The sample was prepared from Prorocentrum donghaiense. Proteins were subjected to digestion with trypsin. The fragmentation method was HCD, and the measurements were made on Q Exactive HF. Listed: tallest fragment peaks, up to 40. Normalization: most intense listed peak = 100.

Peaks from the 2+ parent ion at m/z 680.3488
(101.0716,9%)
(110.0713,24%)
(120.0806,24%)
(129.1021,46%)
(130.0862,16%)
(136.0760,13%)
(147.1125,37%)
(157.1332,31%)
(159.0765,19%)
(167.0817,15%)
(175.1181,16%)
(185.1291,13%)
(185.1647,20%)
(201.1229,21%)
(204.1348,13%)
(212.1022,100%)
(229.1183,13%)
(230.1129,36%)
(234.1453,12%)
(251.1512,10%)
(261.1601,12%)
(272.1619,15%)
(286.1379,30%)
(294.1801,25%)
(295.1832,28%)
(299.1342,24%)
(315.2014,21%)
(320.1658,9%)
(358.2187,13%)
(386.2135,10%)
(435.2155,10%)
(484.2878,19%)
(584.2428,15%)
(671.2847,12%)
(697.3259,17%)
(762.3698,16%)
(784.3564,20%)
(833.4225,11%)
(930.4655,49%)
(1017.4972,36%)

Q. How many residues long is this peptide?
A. Residue count: 13.

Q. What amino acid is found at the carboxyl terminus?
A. Lysine (K)

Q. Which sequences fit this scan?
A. ASAISPAYDHISK - confident

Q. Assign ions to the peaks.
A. 147.1125 (y1 +K), 234.1453 (y2 +S), 484.2878 (y4 +HI), 762.3698 (y6 +YD), 833.4225 (y7 +A), 930.4655 (y8 +P), 1017.4972 (y9 +S), 159.0765 (b2 +AS), 230.1129 (b3 +A), 129.1021 (y1-18), 130.0862 (y1-17), 212.1022 (b3-18), 157.1332 (int(AI-28)), 185.1291 (int(AI)), 201.1229 (int(IS)), 251.1512 (int(HI)), 272.1619 (int(SAI)), 584.2428 (int(PAYDH)), 697.3259 (int(PAYDHI)), 110.0713 (imm H), 136.0760 (imm Y)

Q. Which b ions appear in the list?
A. b2 and b3.

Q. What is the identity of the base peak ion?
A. What appears at m/z 212.1022 is b3-18, namely the first 3 residues (ASA), charge 1+ after loss of water.